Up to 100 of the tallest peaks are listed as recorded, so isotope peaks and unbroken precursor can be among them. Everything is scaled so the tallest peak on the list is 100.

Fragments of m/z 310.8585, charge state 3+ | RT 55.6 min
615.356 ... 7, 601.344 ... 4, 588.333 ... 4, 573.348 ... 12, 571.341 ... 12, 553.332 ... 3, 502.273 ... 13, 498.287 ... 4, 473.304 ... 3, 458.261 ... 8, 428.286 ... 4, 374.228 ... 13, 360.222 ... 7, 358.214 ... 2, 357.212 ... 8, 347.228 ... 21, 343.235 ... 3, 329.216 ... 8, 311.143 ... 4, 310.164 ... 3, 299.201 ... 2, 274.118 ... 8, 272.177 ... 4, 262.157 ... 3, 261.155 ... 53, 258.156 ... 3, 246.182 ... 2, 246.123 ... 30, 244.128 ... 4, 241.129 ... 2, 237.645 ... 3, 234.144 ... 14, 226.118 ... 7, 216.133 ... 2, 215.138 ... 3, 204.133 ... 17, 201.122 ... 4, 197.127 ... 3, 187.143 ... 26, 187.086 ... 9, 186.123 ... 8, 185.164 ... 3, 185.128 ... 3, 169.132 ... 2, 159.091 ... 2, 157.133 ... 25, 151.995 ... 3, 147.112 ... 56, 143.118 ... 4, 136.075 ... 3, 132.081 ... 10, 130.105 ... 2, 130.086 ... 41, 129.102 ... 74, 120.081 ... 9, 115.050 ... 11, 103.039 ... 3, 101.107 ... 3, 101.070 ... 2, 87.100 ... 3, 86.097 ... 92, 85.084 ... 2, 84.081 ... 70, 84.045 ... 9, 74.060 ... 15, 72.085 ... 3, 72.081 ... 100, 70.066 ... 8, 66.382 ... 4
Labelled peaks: y1 (147.112), y1²⁺ (74.060), y2 (204.133), y3 (261.155), y4 (360.222), y5 (473.304), y6 (588.333), b2 (215.138), b3 (343.235), b4 (458.261), b5 (571.341), y1-H2O (129.102), y1-NH3 (130.086), y2-H2O (186.123), y3-NH3 (244.128), b2-H2O (197.127), b5-H2O (553.332), a2 (187.143), internal GG (115.050), internal IKD (357.212), imm V (72.081), imm K-NH3 (84.081), imm L/I (86.097), imm K (101.107), imm K-NH3+i (85.084), imm L/I+i (87.100), y1-H2O+i (130.105), y3+i (262.157), internal IKD+i (358.214)
Match: TIKDLVGGK (very high)
Theoretical neutral mass: 929.5546 Da
Intensity explained: 69%
Backbone bonds with an ion: 7 of 8
From protein: Fatty acid synthase subunit alpha (FAS2, P19097)
Protein positions: 171-179

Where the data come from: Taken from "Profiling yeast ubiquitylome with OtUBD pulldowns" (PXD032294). The sample analysed here came from Saccharomyces cerevisiae. Sample conditions: material: whole cell lysate, affinity pulldown eluate; medium: YPD; time: mid-exponential phase. Protease for the digest: trypsin. Measurements were performed with Q Exactive as the instrument.